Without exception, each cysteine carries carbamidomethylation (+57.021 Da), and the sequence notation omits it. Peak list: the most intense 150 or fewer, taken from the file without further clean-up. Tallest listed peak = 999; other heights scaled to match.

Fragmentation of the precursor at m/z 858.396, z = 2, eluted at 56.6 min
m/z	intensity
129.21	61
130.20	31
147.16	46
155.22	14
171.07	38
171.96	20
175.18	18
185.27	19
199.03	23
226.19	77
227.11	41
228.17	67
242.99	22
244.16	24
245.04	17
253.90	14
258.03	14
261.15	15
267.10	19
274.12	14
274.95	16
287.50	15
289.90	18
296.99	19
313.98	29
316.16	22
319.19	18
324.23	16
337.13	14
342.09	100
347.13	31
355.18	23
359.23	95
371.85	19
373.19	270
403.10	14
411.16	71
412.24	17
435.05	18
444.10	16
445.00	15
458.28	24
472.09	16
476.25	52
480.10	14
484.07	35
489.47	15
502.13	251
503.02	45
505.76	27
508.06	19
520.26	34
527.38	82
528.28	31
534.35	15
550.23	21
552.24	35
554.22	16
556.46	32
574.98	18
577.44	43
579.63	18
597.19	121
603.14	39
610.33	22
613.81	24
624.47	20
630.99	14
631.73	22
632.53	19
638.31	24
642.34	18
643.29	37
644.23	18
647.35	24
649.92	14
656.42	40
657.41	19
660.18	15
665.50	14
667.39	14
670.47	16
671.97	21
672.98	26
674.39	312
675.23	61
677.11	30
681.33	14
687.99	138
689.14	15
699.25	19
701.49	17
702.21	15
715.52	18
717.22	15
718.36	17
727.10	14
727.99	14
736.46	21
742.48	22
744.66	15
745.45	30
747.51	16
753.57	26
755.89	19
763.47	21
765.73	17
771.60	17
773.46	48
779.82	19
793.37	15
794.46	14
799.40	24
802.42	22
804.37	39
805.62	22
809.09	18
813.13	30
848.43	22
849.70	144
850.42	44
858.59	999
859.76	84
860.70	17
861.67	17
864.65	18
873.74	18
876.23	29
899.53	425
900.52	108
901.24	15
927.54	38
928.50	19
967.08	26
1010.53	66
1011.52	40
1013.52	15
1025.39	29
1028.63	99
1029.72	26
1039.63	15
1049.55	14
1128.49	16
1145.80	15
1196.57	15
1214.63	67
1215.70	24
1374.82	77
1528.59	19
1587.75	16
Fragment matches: y1 147.16, y3 373.19, y4 520.26, y5 577.44, y6 674.39, y7 802.42, y8 899.53, y9 1028.63, y10 1214.63, y11 1374.82, y11 2+ 687.99, y13 2+ 773.46, b2 171.07, b3 228.17, b4 342.09, b5 502.13, b11 1196.57, y1-H2O 129.21, y3-H2O 355.18, y6-H2O 656.42, y9-H2O 1010.53, b4-H2O 324.23, b5-H2O 484.07, b7-H2O 799.40, b9-NH3 1025.39, prec-H2O 2+ 849.70, b5 isotope 503.02, y6-H2O isotope 657.41, y6 isotope 675.23, y8 isotope 900.52, y9 isotope 1029.72, y10 isotope 1215.70
Interpretation: (fo)-AAGNCWEPKPGFPEK [highly likely]
Calculated mass: 1714.7773 Da
Intensity explained: 42%
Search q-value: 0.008
Observed mass: 1714.777 Da
Order taken from the database: A1-A2, P13-E14

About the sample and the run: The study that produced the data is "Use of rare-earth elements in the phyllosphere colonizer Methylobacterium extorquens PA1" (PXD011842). The sample comes from Methylorubrum extorquens PA1. Sample details: strain: PA1; material: bacterial cells. The proteins had been digested by trypsin. The instrument in this experiment was Orbitrap Fusion; ions were fragmented by HCD. Expect fragment mass errors of up to 0.5 m/z.